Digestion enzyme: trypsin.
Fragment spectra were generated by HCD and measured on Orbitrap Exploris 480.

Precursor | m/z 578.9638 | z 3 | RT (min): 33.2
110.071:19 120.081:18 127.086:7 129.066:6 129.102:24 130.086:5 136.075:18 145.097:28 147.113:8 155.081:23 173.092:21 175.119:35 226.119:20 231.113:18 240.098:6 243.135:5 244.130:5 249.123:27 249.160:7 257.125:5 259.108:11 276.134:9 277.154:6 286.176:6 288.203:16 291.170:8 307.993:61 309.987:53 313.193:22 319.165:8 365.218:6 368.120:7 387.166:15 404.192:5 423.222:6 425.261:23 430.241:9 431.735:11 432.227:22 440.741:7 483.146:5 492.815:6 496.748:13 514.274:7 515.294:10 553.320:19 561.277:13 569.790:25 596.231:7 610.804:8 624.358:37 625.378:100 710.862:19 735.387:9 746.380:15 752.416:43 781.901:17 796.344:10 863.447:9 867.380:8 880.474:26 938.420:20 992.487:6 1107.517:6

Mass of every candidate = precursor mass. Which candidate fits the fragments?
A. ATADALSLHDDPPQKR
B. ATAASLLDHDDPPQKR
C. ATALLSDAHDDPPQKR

Candidate B: ATAASLLDHDDPPQKR. Per candidate, the matched b and y ions number 9 for A, 12 for B and 9 for C.

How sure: 99%
Fragment ions:
110.071,imm H
145.097,a2
155.081,b2-18
173.092,b2
175.119,y1
226.119,b3-18
244.130,b3
313.193,y5^2
368.120,internal-DHD
483.146,internal-DHDD
496.748,y8^2
610.804,y10^2
625.378,y5
710.862,y12^2
746.380,y13^2
781.901,y14^2
992.487,y8
1107.517,y9
Probably mixed in: EFQQAQHLR/2 at m/z 578.80, with y2 288.203, y3 425.261, y4 553.320, y5 624.358, y6 752.416, y7 880.474